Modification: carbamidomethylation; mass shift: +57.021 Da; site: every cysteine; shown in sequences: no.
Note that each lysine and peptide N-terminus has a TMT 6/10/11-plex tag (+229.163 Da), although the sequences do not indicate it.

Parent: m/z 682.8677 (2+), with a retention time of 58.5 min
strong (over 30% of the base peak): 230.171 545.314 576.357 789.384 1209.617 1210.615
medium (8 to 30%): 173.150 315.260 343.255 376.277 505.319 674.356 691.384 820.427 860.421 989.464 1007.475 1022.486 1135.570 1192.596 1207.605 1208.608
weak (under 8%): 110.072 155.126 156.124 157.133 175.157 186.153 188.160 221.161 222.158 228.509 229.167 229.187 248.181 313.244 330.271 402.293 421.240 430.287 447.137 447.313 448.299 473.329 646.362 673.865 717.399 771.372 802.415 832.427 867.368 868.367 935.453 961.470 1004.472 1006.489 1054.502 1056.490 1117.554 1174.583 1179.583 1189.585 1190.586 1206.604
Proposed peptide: LSDEDAEK
Reliability: confident, 99%
Mods: only the fixed ones
Theoretical neutral mass: 1363.7237 Da
Error: -2.1 ppm
Explained intensity: 66%
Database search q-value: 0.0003
Protein: Guanine nucleotide exchange factor SRM1 (SRM1, P21827)
Location: 468-475
Species: Saccharomyces cerevisiae
Measured neutral mass: 1363.721 Da
Residues the ladder does not order: none
Peak labels:
376.277	y1
505.319	y2
576.357	y3
691.384	y4
820.427	y5
935.453	y6
1022.486	y7
343.255	b1
430.287	b2
545.314	b3
674.356	b4
789.384	b5
860.421	b6
989.464	b7
802.415	y5-H2O
1004.472	y7-H2O
771.372	b5-H2O
315.260	a1
402.293	a2
646.362	a4
832.427	a6
961.470	a7
673.865	p-H2O 2+
447.137	int(SDED)
230.171	cleaved tag

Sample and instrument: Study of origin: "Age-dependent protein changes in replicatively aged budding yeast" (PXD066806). The sample was taken from Saccharomyces cerevisiae. The study asks which nuclear proteins change in abundance in the earliest stages of replicative aging in budding yeast. Nuclei from young daughter cells (about 0-2 generations) and moderately aged mother cells (about 6-7 generations) from mini-chemostat aging devices were compared by TMT proteomics, with 5 biological replicates per group multiplexed together. Sample details: strain: BY4743 (diploid); material: isolated nuclei. The proteins were cleaved with trypsin. The data come from Q Exactive.